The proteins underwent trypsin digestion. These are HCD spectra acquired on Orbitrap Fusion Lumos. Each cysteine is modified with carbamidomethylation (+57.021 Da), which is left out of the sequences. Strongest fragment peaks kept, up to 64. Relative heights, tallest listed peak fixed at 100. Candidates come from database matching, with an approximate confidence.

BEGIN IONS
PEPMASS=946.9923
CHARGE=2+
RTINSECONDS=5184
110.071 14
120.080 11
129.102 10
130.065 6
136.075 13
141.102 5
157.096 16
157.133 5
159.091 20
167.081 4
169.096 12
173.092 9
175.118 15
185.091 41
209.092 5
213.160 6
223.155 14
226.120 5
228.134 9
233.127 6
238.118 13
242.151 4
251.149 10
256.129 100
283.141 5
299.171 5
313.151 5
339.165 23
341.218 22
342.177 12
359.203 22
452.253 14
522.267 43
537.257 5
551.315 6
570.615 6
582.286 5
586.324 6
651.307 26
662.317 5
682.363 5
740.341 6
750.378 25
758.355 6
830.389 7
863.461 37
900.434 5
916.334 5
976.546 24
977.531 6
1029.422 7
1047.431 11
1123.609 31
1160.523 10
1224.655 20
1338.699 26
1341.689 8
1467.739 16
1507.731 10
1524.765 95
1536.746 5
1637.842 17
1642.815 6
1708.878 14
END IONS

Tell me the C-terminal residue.
Arginine, symbol R.

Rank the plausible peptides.
SPAIGENTFILVEYPSR
Probability correct: 0.99

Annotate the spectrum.
ion	m/z
y1	175.118
y3	359.203
y4	522.267
y5	651.307
y6	750.378
y7	863.461
y8	976.546
y9	1123.609
y10	1224.655
y11	1338.699
y12	1467.739
y13	1524.765
y14	1637.842
y15	1708.878
b2	185.091
b3	256.129
y3-NH3	342.177
y13-NH3	1507.731
b2-H2O	167.081
b3-H2O	238.118
b6-H2O	537.257
a2	157.096
a3	228.134
internal-PA-CO	141.102
internal-PA	169.096
internal-LV	213.160
internal-AIG	242.151
internal-PAIGEN	582.286
imm F	120.080
imm Y	136.075

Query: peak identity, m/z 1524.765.
m/z 1524.765 corresponds to y13, i.e. the last 13 residues (GENTFILVEYPSR), charge 1+.

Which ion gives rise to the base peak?
Ion b3 is the peak at m/z 256.129: the first 3 residues (SPA), charge 1+.